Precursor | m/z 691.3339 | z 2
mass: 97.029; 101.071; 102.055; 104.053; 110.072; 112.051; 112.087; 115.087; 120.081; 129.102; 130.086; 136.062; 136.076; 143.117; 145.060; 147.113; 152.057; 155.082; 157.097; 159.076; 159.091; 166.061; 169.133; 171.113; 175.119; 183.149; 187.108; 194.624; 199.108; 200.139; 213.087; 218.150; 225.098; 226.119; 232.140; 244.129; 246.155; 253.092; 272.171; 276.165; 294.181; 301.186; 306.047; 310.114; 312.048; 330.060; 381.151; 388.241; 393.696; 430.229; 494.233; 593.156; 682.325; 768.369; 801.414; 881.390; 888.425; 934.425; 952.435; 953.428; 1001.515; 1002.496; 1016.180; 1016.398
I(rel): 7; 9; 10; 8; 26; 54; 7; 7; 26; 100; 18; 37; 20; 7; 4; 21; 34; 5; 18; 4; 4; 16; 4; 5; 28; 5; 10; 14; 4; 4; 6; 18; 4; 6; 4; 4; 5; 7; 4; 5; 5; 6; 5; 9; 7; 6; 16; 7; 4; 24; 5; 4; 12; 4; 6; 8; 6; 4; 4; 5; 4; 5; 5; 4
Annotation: 147.113 -> y1 | 218.150 -> y2 | 430.229 -> y4 | 888.425 -> y8 | 1001.515 -> y9 | 166.061 -> b1 | 253.092 -> b2 | 310.114 -> b3 | 381.151 -> b4 | 494.233 -> b5 | 952.435 -> b9 | 129.102 -> y1-H2O | 130.086 -> y1-NH3 | 200.139 -> y2-H2O | 934.425 -> b9-H2O | 225.098 -> a2 | 682.325 -> precursor-H2O++ | 102.055 -> E immonium | 110.072 -> H immonium
Proposed sequence: [+27.9949]-HSGALSELEPDAK
Conf.: good, 90%
Modified residues: formylation on the N-terminus | Elemental formula: C58H92N16O23 | Cleavages seen: 8 of 12 | Protein: Methionine adenosyltransferase (metK, A0A0H3C5U2) | Protein positions: 169-181 | Taxon: Caulobacter vibrioides | Precursor neutral mass: 1380.653 Da | Order taken from the database: S6-E9, P10-D11

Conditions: Sample: Caulobacter vibrioides NA1000. Experimental condition: strain: NA1000; material: cells; genotype: wild type; time: exponential phase; medium: PYE; extract: SCX fraction, IMAC phosphopeptide enrichment. Protein digestion was performed with trypsin. Run on Q Exactive, fragmented with HCD.